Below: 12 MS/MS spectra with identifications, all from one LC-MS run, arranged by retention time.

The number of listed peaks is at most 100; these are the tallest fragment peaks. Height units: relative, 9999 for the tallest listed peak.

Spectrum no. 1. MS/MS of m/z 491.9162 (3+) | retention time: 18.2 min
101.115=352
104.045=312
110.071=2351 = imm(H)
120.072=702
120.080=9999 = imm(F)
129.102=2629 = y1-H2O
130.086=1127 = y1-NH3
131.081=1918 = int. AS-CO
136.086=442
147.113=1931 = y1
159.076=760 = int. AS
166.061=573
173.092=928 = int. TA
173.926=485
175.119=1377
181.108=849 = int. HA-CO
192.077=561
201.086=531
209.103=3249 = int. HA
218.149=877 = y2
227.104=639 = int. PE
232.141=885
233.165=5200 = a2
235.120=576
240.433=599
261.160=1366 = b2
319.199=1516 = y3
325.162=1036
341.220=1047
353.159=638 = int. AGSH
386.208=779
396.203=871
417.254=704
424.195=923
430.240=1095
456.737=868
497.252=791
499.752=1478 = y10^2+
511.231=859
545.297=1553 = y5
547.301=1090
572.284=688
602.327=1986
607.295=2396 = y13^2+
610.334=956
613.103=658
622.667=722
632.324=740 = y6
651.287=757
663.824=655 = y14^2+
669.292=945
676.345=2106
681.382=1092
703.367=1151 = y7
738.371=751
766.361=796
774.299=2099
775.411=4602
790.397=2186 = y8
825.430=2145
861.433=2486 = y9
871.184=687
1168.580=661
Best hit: FLAGSHASASPETAK (99%)
Modifications: none
Share of listed intensity explained: 55%
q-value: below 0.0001
Order taken from the database: A3-S5, P11-E12

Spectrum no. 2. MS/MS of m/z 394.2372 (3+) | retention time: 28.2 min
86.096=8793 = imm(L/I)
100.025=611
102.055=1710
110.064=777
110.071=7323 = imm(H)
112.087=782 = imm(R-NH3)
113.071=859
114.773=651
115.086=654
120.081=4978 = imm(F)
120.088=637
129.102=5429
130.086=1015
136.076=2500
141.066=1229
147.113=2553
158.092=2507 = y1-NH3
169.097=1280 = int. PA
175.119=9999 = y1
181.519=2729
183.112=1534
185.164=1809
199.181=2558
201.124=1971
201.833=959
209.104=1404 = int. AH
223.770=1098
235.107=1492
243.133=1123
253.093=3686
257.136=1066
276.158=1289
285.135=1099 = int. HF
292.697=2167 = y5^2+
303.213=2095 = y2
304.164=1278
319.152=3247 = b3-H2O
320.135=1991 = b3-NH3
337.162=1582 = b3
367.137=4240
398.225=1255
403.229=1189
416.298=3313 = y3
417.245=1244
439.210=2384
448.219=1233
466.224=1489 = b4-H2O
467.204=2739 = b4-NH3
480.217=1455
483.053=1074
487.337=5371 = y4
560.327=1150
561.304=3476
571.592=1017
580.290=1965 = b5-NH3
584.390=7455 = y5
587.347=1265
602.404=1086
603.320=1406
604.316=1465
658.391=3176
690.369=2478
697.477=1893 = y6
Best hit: QAHFLPALKR (99%)
Modifications: none
Share of listed intensity explained: 51%
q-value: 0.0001
Order taken from the database: Q1-H3

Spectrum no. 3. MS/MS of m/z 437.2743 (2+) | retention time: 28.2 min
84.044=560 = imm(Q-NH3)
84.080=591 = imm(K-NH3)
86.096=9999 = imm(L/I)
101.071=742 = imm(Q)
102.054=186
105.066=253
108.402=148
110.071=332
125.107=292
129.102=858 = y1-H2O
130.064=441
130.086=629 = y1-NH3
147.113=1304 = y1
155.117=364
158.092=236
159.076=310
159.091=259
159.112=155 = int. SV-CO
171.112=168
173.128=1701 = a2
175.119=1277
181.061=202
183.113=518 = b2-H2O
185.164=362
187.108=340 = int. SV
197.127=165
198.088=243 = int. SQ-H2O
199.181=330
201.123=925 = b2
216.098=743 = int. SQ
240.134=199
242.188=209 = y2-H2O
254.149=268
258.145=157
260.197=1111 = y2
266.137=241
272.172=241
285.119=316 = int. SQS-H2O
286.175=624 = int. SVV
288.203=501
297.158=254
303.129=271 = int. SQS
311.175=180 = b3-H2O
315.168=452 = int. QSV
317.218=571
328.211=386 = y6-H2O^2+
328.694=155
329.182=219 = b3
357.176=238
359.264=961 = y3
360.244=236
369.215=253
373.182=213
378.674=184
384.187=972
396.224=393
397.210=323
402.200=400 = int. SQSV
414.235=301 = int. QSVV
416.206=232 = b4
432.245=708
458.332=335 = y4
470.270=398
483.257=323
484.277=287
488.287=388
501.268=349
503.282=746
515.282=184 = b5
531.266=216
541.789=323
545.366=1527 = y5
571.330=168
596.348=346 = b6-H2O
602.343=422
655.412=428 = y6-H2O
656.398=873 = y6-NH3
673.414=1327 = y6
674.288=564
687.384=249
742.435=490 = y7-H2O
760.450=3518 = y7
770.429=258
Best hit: LSQSVVLK (99%)
Modifications: none
Share of listed intensity explained: 68%
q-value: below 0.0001
Order taken from the database: none

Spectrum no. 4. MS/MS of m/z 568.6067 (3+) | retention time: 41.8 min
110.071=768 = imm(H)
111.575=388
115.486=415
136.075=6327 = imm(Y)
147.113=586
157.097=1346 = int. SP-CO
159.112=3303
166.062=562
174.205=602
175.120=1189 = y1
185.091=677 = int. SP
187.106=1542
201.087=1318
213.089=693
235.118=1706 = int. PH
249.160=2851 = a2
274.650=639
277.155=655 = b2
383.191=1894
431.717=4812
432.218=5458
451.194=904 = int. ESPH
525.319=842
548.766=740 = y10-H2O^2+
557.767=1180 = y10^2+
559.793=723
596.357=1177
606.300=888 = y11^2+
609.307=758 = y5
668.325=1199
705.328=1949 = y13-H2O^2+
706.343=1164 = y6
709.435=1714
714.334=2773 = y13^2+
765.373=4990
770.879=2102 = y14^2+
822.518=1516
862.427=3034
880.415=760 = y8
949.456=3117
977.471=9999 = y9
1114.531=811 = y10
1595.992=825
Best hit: YLESPHPSSPSEFAR (99%)
Modifications: none
Share of listed intensity explained: 49%
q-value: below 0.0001
Order taken from the database: E3-S4, S11-A14
Another precursor seems to contribute: SVSPPC(cam)YLGR (2+), giving b2 at 187.106, y5 at 668.325, y6 at 765.373, y7 at 862.427, y8 at 949.456

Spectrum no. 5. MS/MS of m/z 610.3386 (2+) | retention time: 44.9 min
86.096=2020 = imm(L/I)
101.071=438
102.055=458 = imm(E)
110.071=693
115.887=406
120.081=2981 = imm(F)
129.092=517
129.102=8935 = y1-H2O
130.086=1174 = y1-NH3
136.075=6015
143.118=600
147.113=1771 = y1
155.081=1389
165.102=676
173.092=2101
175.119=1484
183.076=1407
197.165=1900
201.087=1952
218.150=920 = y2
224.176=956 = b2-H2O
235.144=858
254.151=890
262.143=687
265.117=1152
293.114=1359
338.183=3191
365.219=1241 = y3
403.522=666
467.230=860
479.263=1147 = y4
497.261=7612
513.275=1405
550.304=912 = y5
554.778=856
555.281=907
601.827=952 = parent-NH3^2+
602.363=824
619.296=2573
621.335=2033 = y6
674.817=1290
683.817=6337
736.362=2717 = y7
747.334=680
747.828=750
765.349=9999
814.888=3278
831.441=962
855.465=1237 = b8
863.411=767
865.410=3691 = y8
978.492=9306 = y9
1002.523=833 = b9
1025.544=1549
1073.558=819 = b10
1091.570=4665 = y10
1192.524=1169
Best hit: KLLEDAANFAK (99%)
Modifications: none
Share of listed intensity explained: 41%
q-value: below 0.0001
Order taken from the database: none

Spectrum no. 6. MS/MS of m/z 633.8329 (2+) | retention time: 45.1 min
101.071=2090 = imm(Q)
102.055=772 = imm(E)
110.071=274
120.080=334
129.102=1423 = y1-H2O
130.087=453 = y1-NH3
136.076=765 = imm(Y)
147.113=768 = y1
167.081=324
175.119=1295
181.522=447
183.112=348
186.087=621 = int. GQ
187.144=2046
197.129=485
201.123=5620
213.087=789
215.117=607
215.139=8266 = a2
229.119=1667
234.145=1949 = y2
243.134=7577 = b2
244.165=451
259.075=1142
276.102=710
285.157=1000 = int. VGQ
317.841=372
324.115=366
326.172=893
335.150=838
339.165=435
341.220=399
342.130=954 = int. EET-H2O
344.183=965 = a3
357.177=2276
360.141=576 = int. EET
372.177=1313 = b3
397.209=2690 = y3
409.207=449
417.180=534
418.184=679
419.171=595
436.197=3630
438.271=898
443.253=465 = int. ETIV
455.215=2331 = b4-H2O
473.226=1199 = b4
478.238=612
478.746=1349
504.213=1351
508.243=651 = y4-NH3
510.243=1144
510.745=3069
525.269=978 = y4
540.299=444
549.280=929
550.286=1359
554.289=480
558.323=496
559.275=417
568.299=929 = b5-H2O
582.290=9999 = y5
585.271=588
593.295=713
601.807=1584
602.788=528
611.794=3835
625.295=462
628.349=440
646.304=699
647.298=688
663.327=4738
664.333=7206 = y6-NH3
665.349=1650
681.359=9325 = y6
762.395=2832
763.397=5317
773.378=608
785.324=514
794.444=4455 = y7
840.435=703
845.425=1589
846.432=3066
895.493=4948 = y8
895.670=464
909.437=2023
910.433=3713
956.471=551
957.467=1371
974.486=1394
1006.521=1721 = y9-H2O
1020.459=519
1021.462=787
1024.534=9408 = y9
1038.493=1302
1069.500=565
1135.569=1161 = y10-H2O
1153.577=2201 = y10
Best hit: LEETIVGQYSK (99%)
Modifications: none
Share of listed intensity explained: 52%
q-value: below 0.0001
Order taken from the database: none
Another precursor seems to contribute: DLQM(ox)VNITC(cam)R (2+), giving y1 at 175.119, b2 at 229.119, y2 at 335.150, b3 at 357.177, y3 at 436.197, b4 at 504.213, y4 at 549.280, y5 at 663.327, y6 at 762.395, y7 at 909.437

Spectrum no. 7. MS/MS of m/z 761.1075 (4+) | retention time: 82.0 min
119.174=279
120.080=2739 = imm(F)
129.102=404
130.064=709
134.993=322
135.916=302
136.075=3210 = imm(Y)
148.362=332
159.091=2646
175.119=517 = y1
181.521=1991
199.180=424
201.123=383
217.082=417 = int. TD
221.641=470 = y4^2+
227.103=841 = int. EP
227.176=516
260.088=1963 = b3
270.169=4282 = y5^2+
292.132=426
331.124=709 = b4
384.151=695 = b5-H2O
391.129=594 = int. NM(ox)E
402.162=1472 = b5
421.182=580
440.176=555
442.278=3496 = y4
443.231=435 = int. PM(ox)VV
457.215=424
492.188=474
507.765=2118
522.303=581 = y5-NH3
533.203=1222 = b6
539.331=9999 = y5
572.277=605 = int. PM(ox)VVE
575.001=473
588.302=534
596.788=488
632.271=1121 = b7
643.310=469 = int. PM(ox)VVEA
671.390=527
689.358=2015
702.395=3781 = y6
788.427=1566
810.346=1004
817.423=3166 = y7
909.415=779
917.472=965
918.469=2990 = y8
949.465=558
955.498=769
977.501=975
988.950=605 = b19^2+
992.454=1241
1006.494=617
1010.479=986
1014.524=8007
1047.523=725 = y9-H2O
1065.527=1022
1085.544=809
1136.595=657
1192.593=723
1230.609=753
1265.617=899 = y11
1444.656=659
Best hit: SGDAAMVNM(ox)EPSKPM(ox)VVEAFTDYPPLGR (98%)
Modifications: oxidation on M9 and oxidation on M15
Share of listed intensity explained: 55%
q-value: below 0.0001
Order taken from the database: S1-D3, N8-V17, E18-A19, P25-G27
Another precursor seems to contribute: TGTC(cam)QYVVTWAPEVTAENVR (3+), giving y6 at 689.358, y7 at 788.427, b7 at 810.346, b8 at 909.415, y8 at 917.472, y9 at 1014.524

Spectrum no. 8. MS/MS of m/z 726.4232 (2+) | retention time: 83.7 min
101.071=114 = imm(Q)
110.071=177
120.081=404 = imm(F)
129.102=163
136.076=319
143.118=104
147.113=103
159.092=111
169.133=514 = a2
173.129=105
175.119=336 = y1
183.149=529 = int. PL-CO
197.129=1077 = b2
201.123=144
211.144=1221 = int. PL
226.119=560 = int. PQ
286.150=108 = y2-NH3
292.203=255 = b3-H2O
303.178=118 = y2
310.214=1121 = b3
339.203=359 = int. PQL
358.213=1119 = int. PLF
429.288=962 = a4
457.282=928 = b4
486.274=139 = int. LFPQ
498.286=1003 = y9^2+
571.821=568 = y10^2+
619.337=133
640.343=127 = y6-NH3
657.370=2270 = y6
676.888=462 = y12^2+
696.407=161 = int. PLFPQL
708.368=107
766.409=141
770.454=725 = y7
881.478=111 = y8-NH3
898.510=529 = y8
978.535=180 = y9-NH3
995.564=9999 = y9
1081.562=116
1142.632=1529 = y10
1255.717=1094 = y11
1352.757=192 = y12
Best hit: VPLFPQLPASVQR (99%)
Modifications: none
Share of listed intensity explained: 94%
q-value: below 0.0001
Order taken from the database: P8-V11

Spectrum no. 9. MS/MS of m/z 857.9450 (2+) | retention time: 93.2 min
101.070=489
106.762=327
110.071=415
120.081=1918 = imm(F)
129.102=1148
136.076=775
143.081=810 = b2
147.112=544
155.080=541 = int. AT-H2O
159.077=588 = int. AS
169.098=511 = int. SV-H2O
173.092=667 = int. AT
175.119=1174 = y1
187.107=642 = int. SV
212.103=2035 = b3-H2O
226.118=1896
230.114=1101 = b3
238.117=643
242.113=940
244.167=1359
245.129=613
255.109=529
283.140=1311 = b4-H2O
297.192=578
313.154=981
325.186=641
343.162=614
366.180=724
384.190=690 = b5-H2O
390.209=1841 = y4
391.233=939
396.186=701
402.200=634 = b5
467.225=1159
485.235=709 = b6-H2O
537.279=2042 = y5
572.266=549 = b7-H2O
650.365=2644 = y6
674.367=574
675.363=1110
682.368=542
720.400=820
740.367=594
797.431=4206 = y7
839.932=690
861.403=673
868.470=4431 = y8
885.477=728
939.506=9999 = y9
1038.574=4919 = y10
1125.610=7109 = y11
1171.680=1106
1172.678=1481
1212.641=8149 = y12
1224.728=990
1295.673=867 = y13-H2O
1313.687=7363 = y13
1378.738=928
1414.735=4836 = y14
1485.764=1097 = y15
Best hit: AASATTSSVAAFLFGTGR (99%)
Modifications: none
Share of listed intensity explained: 74%
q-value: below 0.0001
Order taken from the database: G15-G17

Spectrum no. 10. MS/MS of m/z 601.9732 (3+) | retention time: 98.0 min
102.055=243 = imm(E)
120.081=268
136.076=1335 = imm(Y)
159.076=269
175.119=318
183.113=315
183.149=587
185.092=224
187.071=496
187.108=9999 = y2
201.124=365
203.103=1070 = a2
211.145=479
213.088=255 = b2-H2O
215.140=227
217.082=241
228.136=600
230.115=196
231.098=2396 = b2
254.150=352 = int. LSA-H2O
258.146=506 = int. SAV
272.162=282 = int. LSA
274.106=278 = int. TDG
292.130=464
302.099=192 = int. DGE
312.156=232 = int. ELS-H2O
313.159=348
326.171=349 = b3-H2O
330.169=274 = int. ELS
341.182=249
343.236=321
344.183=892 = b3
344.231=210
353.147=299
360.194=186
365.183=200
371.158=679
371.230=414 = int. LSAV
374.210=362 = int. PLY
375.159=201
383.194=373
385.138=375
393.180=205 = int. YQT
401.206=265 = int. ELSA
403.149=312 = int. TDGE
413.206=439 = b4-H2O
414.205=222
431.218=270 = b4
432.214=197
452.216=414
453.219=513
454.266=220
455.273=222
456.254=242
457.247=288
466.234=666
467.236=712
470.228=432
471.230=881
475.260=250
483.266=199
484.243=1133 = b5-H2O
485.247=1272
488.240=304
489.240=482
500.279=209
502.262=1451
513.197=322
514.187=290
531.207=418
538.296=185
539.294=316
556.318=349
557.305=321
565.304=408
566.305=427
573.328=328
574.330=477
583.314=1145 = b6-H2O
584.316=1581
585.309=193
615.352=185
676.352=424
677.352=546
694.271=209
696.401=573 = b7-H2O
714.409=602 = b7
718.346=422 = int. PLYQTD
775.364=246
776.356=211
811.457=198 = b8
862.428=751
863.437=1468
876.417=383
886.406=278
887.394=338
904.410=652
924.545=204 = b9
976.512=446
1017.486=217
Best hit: TELSAVLPLYQTDGEPA (90%)
Modifications: none
Share of listed intensity explained: 46%
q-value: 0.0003
Order taken from the database: T1-E2, A5-L7, Y10-E15, P16-A17

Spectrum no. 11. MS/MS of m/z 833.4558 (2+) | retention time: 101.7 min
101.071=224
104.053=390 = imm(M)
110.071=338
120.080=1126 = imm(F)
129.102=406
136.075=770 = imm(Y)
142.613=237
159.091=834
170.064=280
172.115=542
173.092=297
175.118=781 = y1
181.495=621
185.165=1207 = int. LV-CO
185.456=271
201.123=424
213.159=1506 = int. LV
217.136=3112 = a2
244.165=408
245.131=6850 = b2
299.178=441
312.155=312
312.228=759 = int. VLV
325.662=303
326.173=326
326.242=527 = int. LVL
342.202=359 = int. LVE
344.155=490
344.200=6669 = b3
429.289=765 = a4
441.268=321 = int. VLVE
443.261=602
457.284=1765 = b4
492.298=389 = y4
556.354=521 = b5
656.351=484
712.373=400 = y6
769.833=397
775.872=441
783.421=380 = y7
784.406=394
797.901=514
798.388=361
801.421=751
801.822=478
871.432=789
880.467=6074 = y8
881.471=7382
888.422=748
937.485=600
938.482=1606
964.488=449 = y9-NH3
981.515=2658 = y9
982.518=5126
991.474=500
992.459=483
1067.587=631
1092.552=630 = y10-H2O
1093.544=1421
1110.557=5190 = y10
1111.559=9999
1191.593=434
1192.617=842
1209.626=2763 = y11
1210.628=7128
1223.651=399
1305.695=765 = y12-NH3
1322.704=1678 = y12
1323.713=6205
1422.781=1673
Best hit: MLVLVETPAGYGLFR (99%)
Modifications: none
Share of listed intensity explained: 46%
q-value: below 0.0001
Order taken from the database: M1-L2, G10-Y11, G12-F14

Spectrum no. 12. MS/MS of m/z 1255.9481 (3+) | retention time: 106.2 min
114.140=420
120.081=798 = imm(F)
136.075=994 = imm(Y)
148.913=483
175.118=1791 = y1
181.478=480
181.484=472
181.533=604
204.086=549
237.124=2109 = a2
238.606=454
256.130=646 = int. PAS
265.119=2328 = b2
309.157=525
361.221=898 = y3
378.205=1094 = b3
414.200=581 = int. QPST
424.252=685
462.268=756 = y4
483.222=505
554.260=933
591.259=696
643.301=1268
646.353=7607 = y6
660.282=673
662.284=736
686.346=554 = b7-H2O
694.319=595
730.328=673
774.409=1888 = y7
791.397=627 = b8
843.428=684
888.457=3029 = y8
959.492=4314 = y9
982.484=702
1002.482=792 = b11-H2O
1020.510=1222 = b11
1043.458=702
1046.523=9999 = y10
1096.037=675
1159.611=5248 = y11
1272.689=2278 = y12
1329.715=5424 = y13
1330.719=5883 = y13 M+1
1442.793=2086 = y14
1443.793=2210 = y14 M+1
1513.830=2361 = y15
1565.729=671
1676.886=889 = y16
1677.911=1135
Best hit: TYLPASASSAASSSPYSEGGAFYALGLISANQPSTSVR (90%)
Modifications: none
Share of listed intensity explained: 82%
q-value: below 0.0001
Order taken from the database: T1-Y2, P4-S8, S9-A11, S12-F22, P33-S34, S36-V37

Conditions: Sample species: Toxoplasma gondii ME49. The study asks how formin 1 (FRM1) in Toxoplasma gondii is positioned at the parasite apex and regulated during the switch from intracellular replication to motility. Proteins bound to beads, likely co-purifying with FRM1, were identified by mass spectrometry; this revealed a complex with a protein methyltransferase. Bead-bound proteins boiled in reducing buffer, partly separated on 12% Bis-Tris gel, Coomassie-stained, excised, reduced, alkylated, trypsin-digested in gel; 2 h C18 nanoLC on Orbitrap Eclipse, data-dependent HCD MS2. Experimental condition: strain: ME49; extract: in-gel tryptic digest. enzyme=trypsin. Acquired on Orbitrap Eclipse.